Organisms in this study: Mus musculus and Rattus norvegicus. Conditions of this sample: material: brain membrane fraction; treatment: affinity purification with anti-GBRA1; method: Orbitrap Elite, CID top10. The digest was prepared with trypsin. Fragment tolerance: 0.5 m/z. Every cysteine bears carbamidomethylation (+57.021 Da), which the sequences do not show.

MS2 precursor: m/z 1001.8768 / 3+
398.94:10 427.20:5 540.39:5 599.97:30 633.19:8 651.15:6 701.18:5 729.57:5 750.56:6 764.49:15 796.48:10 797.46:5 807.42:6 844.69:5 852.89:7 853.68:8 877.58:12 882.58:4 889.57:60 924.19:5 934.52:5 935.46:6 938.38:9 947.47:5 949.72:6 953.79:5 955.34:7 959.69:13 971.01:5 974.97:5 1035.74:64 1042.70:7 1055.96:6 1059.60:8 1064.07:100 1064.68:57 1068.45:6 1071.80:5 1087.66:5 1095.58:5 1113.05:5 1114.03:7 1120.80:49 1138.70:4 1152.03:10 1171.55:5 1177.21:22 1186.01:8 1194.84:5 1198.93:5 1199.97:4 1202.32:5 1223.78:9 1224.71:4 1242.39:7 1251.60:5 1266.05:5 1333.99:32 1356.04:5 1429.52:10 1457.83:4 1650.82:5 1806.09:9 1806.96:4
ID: (fo)-VPLPSEILGPVDQYLGVPYAAPPIGEKR
ID confidence: 0.35
Precursor neutral mass: 3002.609 Da
Peak identities:
398.94 y7(2+)
599.97 y11(2+)
764.49 b7
796.48 y7
797.46 y7 isotope
877.58 b8
889.57 y25(3+)
934.52 b9
959.69 y27(3+)
1035.74 y19(2+)
1064.07 y20(2+)
1120.80 y21(2+)
1177.21 y22(2+)
1333.99 y25(2+)
1806.09 b17
1806.96 b17 isotope